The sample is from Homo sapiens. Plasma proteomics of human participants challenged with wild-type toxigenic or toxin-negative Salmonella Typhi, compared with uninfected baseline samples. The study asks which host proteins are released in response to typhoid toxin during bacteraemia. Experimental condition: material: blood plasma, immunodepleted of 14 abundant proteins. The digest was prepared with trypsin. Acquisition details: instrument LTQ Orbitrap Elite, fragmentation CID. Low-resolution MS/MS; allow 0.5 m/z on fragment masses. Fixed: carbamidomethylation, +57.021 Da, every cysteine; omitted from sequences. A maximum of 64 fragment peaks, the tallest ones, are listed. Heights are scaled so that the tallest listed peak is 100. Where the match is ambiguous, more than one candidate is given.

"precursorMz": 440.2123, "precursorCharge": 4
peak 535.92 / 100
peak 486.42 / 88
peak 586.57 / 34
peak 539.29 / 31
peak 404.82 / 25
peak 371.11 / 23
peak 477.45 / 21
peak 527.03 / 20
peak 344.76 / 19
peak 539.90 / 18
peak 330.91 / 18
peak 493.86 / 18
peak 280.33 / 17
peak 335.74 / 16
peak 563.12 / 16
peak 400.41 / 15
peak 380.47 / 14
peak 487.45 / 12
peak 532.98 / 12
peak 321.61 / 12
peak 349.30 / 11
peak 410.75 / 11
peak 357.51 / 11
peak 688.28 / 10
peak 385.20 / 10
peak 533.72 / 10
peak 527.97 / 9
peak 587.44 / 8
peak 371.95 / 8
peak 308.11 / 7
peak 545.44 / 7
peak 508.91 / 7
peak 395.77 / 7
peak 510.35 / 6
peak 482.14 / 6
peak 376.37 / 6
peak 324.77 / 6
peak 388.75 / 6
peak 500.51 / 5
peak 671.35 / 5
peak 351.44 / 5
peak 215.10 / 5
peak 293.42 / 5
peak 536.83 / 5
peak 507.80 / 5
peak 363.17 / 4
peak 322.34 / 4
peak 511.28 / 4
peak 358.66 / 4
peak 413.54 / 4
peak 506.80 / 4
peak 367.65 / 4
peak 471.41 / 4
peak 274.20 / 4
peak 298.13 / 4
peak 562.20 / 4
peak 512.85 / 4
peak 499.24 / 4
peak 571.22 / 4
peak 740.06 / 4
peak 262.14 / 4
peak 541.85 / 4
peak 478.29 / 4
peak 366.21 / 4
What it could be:
  AAHCFTVDDKEHSIK (0.99)
Modifications: only the fixed ones
Share of listed intensity explained: 43%
Bond coverage: 6 of 14
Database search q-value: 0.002
Protein match: Complement factor B (CFB, P00751)
Cleavage: one end was not made by the enzyme
Ion assignments: 262.14 [b3-H2O], 280.33 [b3 or y7-H2O+++], 344.76 [b6++], 486.42 [y8++], 493.86 [y12+++], 535.92 [y9++], 539.29 [y13+++], 563.12 [y14+++], 586.57 [y10++], 688.28 [b6]